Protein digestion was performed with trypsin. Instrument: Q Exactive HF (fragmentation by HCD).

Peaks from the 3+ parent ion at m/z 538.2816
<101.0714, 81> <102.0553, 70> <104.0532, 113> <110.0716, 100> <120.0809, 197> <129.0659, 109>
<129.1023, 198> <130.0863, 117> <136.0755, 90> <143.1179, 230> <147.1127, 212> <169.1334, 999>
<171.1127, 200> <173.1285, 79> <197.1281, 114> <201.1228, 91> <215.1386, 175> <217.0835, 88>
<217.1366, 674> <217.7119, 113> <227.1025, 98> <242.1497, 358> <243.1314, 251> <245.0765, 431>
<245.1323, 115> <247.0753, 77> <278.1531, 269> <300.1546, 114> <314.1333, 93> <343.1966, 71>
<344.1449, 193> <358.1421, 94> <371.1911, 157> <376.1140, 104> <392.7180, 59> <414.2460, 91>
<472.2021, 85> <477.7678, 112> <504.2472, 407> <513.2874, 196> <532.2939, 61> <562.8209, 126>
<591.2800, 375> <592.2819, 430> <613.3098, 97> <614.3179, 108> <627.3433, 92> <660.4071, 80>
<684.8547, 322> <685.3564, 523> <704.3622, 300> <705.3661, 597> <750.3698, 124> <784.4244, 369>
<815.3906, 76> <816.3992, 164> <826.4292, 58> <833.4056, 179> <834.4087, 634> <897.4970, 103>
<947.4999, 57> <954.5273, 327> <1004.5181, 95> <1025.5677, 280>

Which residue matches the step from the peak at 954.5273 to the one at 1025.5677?
The interval measures 71.0404 and matches alanine (A), residue mass 71.0371.

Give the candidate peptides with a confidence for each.
LMDEVAGIVAARHCK [0.99]

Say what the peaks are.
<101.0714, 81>[?] <102.0553, 70>[E immonium] <104.0532, 113>[M immonium] <110.0716, 100>[H immonium] <120.0809, 197>[?] <129.0659, 109>[?]
<129.1023, 198>[y1-H2O] <130.0863, 117>[y1-NH3] <136.0755, 90>[?] <143.1179, 230>[?] <147.1127, 212>[y1] <169.1334, 999>[?]
<171.1127, 200>[?] <173.1285, 79>[?] <197.1281, 114>[?] <201.1228, 91>[?] <215.1386, 175>[?] <217.0835, 88>[?]
<217.1366, 674>[a2] <217.7119, 113>[?] <227.1025, 98>[?] <242.1497, 358>[?] <243.1314, 251>[?] <245.0765, 431>[?]
<245.1323, 115>[b2] <247.0753, 77>[?] <278.1531, 269>[?] <300.1546, 114>[internal-EVA] <314.1333, 93>[?] <343.1966, 71>[?]
<344.1449, 193>[internal-DEV] <358.1421, 94>[?] <371.1911, 157>[?] <376.1140, 104>[internal-MDE] <392.7180, 59>[y7(2+)] <414.2460, 91>[?]
<472.2021, 85>[?] <477.7678, 112>[y9(2+)] <504.2472, 407>[?] <513.2874, 196>[y10(2+)] <532.2939, 61>[?] <562.8209, 126>[y11(2+)]
<591.2800, 375>[?] <592.2819, 430>[?] <613.3098, 97>[?] <614.3179, 108>[y5] <627.3433, 92>[y12(2+)] <660.4071, 80>[?]
<684.8547, 322>[y13(2+)] <685.3564, 523>[y6] <704.3622, 300>[?] <705.3661, 597>[?] <750.3698, 124>[y14(2+)] <784.4244, 369>[y7]
<815.3906, 76>[?] <816.3992, 164>[?] <826.4292, 58>[?] <833.4056, 179>[?] <834.4087, 634>[?] <897.4970, 103>[?]
<947.4999, 57>[?] <954.5273, 327>[y9] <1004.5181, 95>[?] <1025.5677, 280>[y10]
Another precursor seems to contribute: AGLELSPEMK (2+, m/z 537.78): b2 129.0659, b3 242.1497, y2 278.1531, b4 371.1911, y4 504.2472, y5 591.2800, y6 704.3622, y7 833.4056